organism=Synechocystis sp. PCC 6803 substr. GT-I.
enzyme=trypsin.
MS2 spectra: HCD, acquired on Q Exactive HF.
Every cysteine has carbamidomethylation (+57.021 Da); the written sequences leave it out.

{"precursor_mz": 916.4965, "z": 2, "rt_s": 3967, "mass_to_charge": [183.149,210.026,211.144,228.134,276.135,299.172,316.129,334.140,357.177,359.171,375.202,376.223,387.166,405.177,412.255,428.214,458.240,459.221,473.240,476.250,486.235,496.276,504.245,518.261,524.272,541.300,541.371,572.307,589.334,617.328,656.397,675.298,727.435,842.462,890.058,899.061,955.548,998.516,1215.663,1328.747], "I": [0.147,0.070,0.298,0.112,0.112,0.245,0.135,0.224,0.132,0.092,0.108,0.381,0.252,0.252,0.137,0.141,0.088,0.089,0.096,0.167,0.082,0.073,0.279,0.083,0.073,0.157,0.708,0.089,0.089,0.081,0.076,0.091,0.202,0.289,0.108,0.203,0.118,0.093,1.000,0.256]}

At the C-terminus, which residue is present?
Lysine [K].

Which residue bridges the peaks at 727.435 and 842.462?
Taking the difference yields 115.027, in agreement with asparagine (N) with deamidation, residue mass 115.027.

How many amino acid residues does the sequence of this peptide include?
The peptide is 17 residues long.

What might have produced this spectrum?
EGFAVLPYIN[+0.9840]ADPLLAK
Reliability: 0.99

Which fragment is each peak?
1215.66: y11, 541.37: y5, 211.14: int(LP), 842.46: y8, 504.25: b5, 1328.75: y12, 387.17: b4-H2O, 405.18: b4, 334.14: b3, 727.44: y7, 476.25: a5, 183.15: int(LP-CO), 316.13: b3-H2O, 955.55: y9, 276.14: int(GFA), 375.20: int(GFAV), 675.30: int(PYIN[+0.9840]AD), 589.33: a6, 486.24: b5-H2O, 617.33: b6, 656.40: y6

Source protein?
Bifunctional protein ThiO/ThiG (thiO/thiG, Q55710), residues 525 to 541.